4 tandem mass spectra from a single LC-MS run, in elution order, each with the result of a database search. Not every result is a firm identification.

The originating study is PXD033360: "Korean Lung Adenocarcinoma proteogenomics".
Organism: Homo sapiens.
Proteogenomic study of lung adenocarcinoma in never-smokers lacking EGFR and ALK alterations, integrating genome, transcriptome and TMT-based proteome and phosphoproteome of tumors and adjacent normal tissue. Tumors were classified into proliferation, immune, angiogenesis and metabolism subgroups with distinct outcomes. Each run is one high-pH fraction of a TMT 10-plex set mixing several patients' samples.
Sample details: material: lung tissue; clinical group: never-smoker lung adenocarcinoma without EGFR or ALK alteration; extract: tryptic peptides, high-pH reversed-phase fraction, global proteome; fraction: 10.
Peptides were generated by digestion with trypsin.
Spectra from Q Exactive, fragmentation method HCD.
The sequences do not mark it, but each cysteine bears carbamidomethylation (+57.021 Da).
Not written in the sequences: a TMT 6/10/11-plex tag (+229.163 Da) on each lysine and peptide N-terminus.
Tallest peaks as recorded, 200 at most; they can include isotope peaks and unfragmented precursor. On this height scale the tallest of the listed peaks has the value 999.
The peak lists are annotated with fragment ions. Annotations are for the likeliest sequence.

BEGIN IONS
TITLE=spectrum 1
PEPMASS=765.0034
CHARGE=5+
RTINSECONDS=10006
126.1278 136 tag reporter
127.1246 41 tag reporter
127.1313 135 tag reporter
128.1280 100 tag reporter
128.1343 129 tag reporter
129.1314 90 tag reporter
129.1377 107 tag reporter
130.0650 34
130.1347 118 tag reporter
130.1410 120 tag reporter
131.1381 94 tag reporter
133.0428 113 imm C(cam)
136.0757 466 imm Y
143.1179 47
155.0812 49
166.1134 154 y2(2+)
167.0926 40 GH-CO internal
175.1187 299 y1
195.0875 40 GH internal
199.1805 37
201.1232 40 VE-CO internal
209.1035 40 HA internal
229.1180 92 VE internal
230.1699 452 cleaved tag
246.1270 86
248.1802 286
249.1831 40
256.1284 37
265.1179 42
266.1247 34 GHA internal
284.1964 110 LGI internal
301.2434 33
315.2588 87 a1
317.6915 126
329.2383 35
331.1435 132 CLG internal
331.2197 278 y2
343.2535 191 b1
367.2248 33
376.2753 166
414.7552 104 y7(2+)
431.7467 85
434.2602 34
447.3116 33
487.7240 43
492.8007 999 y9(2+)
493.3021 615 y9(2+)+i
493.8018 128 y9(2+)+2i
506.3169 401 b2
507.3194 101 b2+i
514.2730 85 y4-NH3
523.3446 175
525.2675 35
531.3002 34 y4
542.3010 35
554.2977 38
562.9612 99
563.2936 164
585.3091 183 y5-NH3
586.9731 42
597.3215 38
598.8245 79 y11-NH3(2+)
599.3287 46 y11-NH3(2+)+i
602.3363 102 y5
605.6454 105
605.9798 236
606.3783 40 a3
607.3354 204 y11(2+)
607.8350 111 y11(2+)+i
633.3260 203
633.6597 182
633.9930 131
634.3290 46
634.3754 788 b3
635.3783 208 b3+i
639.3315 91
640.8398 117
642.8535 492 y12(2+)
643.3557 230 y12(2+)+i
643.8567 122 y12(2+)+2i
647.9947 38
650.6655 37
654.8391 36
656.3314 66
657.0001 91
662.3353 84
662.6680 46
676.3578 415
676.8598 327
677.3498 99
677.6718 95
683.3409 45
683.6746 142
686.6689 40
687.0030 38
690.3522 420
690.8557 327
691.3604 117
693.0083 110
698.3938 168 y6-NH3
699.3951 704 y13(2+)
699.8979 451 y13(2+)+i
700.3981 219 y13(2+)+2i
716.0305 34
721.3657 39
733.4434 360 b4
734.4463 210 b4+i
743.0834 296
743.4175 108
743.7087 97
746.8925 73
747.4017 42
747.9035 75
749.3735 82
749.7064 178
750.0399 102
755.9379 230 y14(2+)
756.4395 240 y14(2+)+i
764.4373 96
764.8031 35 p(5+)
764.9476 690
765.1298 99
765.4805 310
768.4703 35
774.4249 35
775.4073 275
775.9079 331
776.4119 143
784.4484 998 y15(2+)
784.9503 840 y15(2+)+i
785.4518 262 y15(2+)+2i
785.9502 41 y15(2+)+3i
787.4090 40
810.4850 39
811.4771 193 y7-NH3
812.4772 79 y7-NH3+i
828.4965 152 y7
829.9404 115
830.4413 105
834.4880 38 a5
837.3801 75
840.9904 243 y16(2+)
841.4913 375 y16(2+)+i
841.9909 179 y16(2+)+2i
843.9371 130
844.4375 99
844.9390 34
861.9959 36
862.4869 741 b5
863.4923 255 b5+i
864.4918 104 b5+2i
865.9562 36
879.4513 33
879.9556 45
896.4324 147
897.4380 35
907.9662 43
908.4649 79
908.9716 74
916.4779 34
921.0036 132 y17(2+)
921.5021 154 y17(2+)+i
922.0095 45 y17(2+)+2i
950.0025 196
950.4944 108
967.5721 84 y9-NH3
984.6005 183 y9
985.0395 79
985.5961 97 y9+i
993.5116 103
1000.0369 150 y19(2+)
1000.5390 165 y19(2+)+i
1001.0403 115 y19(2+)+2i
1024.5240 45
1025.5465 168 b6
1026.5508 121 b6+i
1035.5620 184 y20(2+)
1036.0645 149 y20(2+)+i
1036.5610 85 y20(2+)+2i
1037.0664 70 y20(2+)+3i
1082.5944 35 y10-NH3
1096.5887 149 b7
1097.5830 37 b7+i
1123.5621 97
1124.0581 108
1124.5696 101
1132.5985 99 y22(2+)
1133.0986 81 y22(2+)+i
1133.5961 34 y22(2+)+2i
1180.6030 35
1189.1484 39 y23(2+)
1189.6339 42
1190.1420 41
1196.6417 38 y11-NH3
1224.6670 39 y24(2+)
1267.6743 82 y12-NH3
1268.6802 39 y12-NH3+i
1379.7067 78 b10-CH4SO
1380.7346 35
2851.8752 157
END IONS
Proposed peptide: LYQVEYAM(ox)EAIGHAGTCLGILANDGVLLAAERR picked at isotope +1
Confidence: 0.99
Calculated mass: 3818.9651 Da
Matched intensity: 63%
Cleavages seen: 25 of 32
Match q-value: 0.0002

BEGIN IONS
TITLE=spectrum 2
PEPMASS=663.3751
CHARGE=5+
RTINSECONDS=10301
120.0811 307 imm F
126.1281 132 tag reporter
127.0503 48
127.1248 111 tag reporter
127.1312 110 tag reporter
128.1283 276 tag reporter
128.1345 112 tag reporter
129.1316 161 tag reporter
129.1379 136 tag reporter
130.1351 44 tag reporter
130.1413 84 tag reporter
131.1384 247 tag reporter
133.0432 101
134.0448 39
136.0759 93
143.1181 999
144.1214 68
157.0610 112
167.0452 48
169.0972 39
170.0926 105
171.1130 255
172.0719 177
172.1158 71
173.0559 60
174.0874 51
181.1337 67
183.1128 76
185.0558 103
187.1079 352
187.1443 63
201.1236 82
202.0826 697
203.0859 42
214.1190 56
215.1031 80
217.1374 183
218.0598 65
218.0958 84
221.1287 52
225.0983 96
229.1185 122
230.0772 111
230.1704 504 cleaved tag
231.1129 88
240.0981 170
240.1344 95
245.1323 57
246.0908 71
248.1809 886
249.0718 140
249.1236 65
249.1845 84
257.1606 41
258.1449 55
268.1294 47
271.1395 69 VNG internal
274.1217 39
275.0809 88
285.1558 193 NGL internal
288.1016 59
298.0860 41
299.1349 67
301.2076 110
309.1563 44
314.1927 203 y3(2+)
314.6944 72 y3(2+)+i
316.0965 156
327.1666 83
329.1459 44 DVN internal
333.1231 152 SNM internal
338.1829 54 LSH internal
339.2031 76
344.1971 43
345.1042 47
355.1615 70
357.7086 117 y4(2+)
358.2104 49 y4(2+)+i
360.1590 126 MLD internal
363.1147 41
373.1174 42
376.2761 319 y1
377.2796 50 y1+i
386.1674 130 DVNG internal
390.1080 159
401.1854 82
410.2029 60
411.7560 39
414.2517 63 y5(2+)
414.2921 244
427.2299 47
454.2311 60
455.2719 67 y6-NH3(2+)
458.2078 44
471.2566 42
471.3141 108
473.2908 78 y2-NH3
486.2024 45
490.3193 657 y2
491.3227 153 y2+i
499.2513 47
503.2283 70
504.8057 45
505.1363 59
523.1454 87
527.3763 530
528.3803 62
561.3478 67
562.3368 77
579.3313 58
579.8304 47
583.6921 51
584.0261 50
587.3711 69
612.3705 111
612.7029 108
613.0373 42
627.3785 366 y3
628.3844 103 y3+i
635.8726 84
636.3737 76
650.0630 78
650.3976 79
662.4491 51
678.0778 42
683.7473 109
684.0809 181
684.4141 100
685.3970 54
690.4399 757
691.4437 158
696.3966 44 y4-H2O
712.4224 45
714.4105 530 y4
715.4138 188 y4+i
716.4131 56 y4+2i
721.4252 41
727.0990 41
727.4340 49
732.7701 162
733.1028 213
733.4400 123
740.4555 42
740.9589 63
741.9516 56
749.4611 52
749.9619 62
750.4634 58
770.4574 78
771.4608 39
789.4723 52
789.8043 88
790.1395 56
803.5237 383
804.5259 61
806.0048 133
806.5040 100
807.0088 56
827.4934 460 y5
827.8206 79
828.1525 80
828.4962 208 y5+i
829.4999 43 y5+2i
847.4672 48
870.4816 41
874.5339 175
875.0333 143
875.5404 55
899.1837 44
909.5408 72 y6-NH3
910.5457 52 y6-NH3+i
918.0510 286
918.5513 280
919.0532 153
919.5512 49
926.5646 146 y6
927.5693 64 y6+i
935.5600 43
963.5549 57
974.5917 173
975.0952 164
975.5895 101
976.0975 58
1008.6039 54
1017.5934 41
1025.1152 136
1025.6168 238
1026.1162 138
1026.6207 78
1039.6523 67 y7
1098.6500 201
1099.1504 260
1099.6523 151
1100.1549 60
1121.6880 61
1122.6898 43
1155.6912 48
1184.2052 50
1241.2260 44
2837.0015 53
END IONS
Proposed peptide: GISNMLDVNGLFTLSHITQLVLSHNK picked at isotope +3
Confidence: 0.65
Lower-ranked matches: GISNMLDVN(deam)GLFTLSHITQLVLSHNK picked at isotope +2, probability 0.20; none of these, probability 0.15
A deamidated peptide is hard to tell from a heavier isotope of the unmodified one.

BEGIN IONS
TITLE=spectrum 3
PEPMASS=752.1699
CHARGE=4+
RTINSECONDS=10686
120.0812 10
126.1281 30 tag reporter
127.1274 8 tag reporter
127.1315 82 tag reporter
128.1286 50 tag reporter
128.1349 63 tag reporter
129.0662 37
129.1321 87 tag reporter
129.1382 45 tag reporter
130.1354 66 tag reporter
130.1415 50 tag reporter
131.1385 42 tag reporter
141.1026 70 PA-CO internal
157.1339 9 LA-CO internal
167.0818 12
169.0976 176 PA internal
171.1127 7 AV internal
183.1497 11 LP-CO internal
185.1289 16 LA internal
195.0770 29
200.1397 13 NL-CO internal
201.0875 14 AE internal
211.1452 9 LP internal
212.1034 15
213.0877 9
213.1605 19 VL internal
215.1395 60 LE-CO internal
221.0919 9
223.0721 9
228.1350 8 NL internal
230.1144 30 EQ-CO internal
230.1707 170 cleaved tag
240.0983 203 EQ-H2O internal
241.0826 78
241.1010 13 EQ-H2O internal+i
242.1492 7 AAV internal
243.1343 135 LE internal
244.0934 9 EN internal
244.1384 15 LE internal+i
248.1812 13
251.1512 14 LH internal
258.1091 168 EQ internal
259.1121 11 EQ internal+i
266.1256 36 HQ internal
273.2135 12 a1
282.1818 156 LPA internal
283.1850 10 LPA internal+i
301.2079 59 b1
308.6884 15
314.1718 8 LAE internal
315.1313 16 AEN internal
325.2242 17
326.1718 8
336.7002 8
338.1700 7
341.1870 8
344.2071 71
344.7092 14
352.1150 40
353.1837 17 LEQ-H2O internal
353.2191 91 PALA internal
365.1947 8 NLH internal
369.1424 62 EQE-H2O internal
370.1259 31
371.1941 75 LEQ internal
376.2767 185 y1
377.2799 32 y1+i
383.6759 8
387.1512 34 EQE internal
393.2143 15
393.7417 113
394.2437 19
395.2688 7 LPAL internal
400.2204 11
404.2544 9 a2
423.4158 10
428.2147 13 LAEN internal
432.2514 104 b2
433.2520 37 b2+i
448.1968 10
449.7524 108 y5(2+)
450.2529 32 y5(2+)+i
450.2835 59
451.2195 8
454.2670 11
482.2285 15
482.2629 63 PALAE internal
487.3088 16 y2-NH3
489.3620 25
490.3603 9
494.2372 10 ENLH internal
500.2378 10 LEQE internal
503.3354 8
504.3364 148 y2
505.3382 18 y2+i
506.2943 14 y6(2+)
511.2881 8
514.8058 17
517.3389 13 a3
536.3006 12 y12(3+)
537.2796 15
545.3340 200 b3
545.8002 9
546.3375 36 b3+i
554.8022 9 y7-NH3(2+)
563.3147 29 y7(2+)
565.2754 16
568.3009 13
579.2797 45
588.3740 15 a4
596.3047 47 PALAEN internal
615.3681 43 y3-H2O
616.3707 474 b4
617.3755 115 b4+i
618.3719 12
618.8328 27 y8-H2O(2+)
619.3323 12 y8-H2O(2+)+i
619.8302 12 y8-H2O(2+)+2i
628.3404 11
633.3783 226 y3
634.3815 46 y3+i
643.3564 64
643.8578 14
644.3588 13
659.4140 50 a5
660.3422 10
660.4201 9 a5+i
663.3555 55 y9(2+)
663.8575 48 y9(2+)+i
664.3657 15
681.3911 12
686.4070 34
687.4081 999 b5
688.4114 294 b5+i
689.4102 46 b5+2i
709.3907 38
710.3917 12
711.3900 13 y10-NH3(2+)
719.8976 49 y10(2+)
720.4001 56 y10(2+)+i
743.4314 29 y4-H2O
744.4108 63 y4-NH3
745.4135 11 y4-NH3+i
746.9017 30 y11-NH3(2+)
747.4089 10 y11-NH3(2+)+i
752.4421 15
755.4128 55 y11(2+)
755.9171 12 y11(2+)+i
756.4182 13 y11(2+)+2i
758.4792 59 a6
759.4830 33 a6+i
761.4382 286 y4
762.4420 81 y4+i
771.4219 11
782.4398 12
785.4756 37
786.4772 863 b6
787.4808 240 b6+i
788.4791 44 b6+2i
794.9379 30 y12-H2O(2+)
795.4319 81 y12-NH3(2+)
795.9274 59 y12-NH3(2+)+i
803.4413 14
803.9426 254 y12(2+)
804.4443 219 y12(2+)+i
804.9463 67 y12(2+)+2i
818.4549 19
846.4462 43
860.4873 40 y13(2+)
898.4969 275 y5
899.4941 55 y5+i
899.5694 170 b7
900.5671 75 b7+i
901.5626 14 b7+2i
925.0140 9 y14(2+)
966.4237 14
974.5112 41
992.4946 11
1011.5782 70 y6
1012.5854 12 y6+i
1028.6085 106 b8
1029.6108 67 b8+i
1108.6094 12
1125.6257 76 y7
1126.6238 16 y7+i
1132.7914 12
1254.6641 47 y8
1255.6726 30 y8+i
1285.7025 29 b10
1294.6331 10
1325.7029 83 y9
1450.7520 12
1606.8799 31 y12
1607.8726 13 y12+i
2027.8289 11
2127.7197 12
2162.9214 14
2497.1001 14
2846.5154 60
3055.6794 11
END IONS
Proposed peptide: AMLAAVLEQELPALAENLHQEQK picked at isotope +1
Confidence: 0.99
Calculated mass: 3003.6469 Da
Matched intensity: 87%
Cleavages seen: 22 of 22
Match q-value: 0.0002

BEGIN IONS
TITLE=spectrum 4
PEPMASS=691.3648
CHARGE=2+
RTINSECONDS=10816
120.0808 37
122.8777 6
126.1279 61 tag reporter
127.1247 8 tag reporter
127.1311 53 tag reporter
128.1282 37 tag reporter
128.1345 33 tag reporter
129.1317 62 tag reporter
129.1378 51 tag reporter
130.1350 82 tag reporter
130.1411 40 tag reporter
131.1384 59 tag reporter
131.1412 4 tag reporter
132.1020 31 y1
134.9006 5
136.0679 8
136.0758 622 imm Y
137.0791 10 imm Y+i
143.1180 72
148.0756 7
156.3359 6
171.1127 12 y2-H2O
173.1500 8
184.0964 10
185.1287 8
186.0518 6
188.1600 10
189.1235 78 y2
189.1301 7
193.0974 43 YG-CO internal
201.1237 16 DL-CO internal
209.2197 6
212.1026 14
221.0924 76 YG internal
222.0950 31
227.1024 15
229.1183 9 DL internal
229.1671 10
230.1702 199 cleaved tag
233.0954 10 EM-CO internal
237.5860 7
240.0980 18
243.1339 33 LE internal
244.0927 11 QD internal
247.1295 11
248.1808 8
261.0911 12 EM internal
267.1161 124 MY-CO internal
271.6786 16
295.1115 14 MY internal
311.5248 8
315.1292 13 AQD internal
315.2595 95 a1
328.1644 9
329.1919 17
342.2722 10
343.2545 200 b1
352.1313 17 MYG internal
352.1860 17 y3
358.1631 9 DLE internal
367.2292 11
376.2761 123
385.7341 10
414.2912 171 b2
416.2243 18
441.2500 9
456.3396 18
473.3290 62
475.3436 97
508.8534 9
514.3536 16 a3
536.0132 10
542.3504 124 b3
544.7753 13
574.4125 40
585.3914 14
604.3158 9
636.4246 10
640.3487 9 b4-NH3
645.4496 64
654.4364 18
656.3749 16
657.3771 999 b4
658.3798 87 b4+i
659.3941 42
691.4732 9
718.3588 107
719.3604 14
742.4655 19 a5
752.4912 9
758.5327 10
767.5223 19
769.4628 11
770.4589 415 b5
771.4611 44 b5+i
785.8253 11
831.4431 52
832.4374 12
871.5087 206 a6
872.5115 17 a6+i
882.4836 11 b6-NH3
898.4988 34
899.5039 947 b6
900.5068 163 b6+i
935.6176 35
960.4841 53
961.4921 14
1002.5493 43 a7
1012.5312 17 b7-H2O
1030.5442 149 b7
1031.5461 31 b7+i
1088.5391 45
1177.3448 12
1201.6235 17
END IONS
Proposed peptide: IAQDLEMYGI
Confidence: 0.99
Calculated mass: 1380.7162 Da
Precursor mass error: -0.8 ppm
Matched intensity: 80%
Cleavages seen: 9 of 9
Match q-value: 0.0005